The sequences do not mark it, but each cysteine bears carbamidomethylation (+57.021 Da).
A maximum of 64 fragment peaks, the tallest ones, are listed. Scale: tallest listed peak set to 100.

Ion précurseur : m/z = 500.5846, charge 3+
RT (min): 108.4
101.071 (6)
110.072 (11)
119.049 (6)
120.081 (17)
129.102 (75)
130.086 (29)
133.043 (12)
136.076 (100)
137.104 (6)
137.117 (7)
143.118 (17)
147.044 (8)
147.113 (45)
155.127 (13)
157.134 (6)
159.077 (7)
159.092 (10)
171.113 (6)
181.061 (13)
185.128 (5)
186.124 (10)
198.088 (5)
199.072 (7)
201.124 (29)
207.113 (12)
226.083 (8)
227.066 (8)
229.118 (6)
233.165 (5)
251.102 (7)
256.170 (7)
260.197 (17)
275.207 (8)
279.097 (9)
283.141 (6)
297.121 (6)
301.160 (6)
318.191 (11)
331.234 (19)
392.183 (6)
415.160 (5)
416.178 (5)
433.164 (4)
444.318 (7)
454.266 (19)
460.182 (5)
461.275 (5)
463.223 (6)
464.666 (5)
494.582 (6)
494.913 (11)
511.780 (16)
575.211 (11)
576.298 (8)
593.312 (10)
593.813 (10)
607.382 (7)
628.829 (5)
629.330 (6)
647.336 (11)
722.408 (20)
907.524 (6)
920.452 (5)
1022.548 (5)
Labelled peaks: 101.071 is a1, 129.102 is y1-H2O, 130.086 is y1-NH3, 136.076 is Y immonium, 147.113 is y1, 157.134 is int(IA-CO), 185.128 is int(IA), 186.124 is int(GK), 226.083 is b2-H2O, 227.066 is b2-NH3, 251.102 is int(YD-CO), 260.197 is y2, 279.097 is int(YD), 297.121 is b3-H2O, 331.234 is y3, 392.183 is int(DYI), 416.178 is int(DGKD), 444.318 is y4, 454.266 is y8 2+, 460.182 is b4-H2O, 461.275 is int(YIAL), 463.223 is int(DYIA), 494.582 is prec-H2O 3+, 494.913 is prec-NH3 3+, 511.780 is y9 2+, 575.211 is b5-H2O, 593.312 is y10 2+, 593.813 is y10 2+ M+1, 607.382 is y5, 628.829 is y11 2+, 629.330 is y11 2+ M+1, 722.408 is y6, 907.524 is y8, 1022.548 is y9
ID: QDAYDGKDYIALK (99%)
PTMs: none | Error: +1.1 ppm | Explained intensity: 65% | Bond coverage: 10 of 12 | Residues the ladder does not order: Q1-D2, G6-K7

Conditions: Taxon: Homo sapiens. Conditions of this sample: material: formalin-fixed paraffin-embedded tumor tissue; clinical group: diffuse large B-cell lymphoma; mixed: patient tumor and super-SILAC cell line standard; extract: tryptic peptides, strong anion exchange fractionation. The fragments were produced by HCD.